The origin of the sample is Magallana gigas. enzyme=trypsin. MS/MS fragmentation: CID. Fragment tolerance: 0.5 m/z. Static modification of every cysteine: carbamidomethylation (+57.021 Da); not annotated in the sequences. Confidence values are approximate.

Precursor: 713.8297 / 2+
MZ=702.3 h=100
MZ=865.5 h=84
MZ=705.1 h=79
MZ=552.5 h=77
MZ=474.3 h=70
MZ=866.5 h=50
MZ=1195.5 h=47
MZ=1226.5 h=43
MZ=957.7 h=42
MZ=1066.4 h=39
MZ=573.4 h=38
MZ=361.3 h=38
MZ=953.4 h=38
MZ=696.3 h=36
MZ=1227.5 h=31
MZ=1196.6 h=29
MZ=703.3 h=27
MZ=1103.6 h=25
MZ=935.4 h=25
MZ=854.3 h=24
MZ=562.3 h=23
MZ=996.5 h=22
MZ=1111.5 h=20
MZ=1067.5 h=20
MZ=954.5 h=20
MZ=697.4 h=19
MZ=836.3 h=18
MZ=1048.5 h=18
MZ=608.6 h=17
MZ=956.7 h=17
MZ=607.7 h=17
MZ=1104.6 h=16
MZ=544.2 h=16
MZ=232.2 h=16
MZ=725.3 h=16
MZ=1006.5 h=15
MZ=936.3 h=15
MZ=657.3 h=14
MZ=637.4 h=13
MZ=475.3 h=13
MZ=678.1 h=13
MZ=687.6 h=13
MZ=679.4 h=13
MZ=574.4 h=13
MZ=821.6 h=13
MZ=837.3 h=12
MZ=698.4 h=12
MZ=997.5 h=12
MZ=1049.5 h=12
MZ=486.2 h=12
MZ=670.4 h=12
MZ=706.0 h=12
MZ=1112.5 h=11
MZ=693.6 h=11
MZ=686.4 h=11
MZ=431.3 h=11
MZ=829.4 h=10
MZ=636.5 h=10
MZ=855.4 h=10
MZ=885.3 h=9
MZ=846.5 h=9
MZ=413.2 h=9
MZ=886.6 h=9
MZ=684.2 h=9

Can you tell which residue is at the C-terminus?
R, that is, arginine.

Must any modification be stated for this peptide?
None to report.

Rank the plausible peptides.
SLDDMYEVLEGR, probability 99%

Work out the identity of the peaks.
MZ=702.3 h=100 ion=y6
MZ=865.5 h=84 ion=y7
MZ=705.1 h=79 ion=parent-H2O++
MZ=552.5 h=77 ion=?
MZ=474.3 h=70 ion=y4
MZ=866.5 h=50 ion=y7 isotope
MZ=1195.5 h=47 ion=b10
MZ=1226.5 h=43 ion=y10
MZ=957.7 h=42 ion=?
MZ=1066.4 h=39 ion=b9
MZ=573.4 h=38 ion=y5
MZ=361.3 h=38 ion=y3
MZ=953.4 h=38 ion=b8
MZ=696.3 h=36 ion=?
MZ=1227.5 h=31 ion=y10 isotope
MZ=1196.6 h=29 ion=b10 isotope
MZ=703.3 h=27 ion=y6 isotope
MZ=1103.6 h=25 ion=?
MZ=935.4 h=25 ion=b8-H2O
MZ=854.3 h=24 ion=b7
MZ=562.3 h=23 ion=b5
MZ=996.5 h=22 ion=y8
MZ=1111.5 h=20 ion=y9
MZ=1067.5 h=20 ion=b9 isotope
MZ=954.5 h=20 ion=b8 isotope
MZ=697.4 h=19 ion=?
MZ=836.3 h=18 ion=b7-H2O
MZ=1048.5 h=18 ion=b9-H2O
MZ=608.6 h=17 ion=?
MZ=956.7 h=17 ion=?
MZ=607.7 h=17 ion=?
MZ=1104.6 h=16 ion=?
MZ=544.2 h=16 ion=b5-H2O
MZ=232.2 h=16 ion=y2
MZ=725.3 h=16 ion=b6
MZ=1006.5 h=15 ion=?
MZ=936.3 h=15 ion=b8-H2O isotope
MZ=657.3 h=14 ion=?
MZ=637.4 h=13 ion=?
MZ=475.3 h=13 ion=y4 isotope
MZ=678.1 h=13 ion=?
MZ=687.6 h=13 ion=?
MZ=679.4 h=13 ion=?
MZ=574.4 h=13 ion=y5 isotope
MZ=821.6 h=13 ion=?
MZ=837.3 h=12 ion=b7-H2O isotope
MZ=698.4 h=12 ion=?
MZ=997.5 h=12 ion=y8 isotope
MZ=1049.5 h=12 ion=b9-H2O isotope
MZ=486.2 h=12 ion=?
MZ=670.4 h=12 ion=y11++
MZ=706.0 h=12 ion=?
MZ=1112.5 h=11 ion=y9 isotope
MZ=693.6 h=11 ion=?
MZ=686.4 h=11 ion=?
MZ=431.3 h=11 ion=b4
MZ=829.4 h=10 ion=?
MZ=636.5 h=10 ion=?
MZ=855.4 h=10 ion=b7 isotope
MZ=885.3 h=9 ion=?
MZ=846.5 h=9 ion=?
MZ=413.2 h=9 ion=b4-H2O
MZ=886.6 h=9 ion=?
MZ=684.2 h=9 ion=?